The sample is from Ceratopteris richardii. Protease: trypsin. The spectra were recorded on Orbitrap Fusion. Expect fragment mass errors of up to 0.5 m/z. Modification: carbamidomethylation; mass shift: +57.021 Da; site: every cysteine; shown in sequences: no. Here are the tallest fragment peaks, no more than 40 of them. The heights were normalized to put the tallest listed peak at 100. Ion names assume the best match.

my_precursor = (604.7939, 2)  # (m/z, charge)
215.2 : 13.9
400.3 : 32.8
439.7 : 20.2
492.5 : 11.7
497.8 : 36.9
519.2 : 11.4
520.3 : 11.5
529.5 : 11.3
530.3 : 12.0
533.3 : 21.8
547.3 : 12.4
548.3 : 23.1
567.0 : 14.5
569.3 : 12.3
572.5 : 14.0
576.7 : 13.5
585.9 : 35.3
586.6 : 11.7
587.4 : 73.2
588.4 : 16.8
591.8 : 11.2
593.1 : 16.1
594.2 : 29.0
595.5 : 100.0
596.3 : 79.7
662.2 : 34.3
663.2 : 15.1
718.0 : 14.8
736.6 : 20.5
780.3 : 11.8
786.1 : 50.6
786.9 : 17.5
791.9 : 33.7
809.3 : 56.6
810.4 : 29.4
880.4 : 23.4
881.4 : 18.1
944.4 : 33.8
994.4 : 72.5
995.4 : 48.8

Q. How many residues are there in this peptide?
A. A total of 10 residues.

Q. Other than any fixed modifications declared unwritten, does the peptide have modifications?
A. No modification to report.

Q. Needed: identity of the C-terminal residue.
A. K (lysine).

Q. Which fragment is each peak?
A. 533.3 = y4, 662.2 = y5 +E, 809.3 = y6 +F, 880.4 = y7 +A, 994.4 = y8 +N, 497.8 = y8^2, 548.3 = y9^2 +T, 215.2 = b2 +LT, 400.3 = b4 +NA, 547.3 = b5 +F, 519.2 = a5, 595.5 = precursor-18^2, 663.2 = y5 iso1, 810.4 = y6 iso1, 995.4 = y8 iso1

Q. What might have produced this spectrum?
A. LTNAFEEEQK
P(correct): 99%